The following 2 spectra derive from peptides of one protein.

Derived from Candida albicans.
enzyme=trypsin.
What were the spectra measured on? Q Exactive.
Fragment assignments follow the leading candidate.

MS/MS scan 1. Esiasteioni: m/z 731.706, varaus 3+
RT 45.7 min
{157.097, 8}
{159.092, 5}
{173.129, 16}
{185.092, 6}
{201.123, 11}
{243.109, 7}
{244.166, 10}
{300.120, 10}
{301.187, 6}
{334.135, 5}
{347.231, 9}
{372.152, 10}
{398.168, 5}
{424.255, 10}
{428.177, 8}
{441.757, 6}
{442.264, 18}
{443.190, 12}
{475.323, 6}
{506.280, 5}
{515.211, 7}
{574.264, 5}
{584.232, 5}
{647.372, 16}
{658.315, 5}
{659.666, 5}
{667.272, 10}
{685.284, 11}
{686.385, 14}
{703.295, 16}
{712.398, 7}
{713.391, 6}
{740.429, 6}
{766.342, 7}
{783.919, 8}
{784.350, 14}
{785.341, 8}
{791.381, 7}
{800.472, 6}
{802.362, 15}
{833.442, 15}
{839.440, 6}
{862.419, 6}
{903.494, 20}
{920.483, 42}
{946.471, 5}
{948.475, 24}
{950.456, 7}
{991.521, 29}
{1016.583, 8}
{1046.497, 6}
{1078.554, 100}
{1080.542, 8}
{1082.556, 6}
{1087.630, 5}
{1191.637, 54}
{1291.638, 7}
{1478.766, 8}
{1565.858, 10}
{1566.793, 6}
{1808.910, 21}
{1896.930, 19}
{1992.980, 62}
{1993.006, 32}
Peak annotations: 347.231 is y3 +TVK | 475.323 is y4 +K | 647.372 is y5 +D(cam) | 833.442 is y6 +W | 920.483 is y7 +S | 991.521 is y8 +A | 1078.554 is y9 +S | 1191.637 is y10 +I | 1478.766 is y13 +STV | 1808.910 is y16 +DQS | 948.475 is y17 2+ +S | 1992.980 is y18 +P | 201.123 is b2 +IS | 802.362 is b8 | 784.350 is b8-H2O | 785.341 is b8-NH3 | 173.129 is a2 | 157.097 is SP-CO internal | 185.092 is SP internal | 300.120 is PSD internal | 428.177 is PSDQ internal | 515.211 is PSDQS internal | 574.264 is SWD(cam)K internal | 159.092 is immonium W
Leading candidate: ISPSDQSSTVISASWD(cam)KTVK, probability 90%

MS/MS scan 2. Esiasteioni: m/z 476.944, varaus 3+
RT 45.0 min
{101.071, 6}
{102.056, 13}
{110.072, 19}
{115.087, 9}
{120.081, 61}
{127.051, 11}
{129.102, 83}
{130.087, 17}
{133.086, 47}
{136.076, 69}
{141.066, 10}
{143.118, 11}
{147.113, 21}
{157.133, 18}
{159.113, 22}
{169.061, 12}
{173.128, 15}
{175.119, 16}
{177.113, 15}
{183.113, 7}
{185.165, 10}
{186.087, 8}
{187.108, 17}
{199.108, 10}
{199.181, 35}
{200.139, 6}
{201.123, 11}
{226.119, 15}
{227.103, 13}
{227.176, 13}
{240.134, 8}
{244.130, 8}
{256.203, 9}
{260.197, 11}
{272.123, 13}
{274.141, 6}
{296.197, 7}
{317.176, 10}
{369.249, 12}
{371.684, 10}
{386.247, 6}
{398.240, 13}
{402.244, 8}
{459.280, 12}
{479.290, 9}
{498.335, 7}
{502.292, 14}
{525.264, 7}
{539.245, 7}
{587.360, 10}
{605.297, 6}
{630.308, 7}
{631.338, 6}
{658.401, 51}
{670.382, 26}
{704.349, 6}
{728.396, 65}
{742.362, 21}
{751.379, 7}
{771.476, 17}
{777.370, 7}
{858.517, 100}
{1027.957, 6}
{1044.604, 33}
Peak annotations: 175.119 is y1 +R | 402.244 is y3 +NL | 587.360 is y4 +K(cam) | 658.401 is y5 +A | 771.476 is y6 +I | 386.247 is y6 2+ | 858.517 is y7 +S | 479.290 is y8 2+ +V | 1044.604 is y9 +S | 272.123 is b3 +GDV | 244.130 is a3 | 274.141 is SVS internal
Leading candidate: GDVLSVSIAK(cam)NLR, probability 90%

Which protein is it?
Small ribosomal subunit protein RACK1 (ASC1, P83774).

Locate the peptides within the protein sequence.
GDVLSVSIAKNLR (109-121), ISPSDQSSTVISASWDKTVK (157-176).

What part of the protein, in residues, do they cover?
They cover 33 of 317 residues (10%).